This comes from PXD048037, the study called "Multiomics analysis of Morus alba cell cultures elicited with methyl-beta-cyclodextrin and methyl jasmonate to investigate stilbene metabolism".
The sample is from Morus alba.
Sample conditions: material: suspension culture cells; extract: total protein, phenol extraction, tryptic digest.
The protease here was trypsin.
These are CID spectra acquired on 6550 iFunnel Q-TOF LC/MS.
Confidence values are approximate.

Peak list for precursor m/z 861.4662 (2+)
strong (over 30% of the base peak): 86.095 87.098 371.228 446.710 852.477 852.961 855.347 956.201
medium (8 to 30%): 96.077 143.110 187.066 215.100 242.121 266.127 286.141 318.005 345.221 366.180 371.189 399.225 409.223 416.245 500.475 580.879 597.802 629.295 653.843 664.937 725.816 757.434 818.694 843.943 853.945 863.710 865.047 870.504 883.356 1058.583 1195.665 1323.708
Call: unassigned
Neutral mass: 1720.918 Da